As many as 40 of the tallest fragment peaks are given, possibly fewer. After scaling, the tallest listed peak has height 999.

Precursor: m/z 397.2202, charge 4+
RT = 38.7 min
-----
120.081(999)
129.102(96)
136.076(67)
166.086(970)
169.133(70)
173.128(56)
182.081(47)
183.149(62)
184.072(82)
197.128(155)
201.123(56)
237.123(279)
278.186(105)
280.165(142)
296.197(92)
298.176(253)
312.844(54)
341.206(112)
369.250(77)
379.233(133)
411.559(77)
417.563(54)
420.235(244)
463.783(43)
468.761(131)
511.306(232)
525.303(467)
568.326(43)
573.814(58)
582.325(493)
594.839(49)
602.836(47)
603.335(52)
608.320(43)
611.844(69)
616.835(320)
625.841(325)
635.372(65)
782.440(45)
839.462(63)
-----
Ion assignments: y1+ +F = 166.086, y2+ +A = 237.123, b6+ = 635.372, b7+ +F = 782.440, b8+ +G = 839.462, b8++ = 420.235, b9++ +P = 468.761, b9+++ = 312.844, b10++ +I = 525.303, b11++ +N = 582.325, b12++ +S = 625.841, b12+++ = 417.563, b11-NH3++ = 573.814, b12-H2O++ = 616.835, imm F = 120.081
Hits:
1) GRVKGHFGPINSVAF	firm
Theoretical neutral mass: 1584.8525 Da
Mass error: -0.5 ppm
Matched intensity: 67%
Bonds covered: 9 of 14
Protein: Eukaryotic translation initiation factor 3 subunit I (EIF3I, Q13347)
Precursor neutral mass: 1584.852 Da

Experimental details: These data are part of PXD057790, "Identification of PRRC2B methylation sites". Sample: Homo sapiens. Recorded for this sample: strain: HEK 293T; extract: chymotrypsin digest. The enzyme used for digestion was chymotrypsin. Measured on Q Exactive (HCD).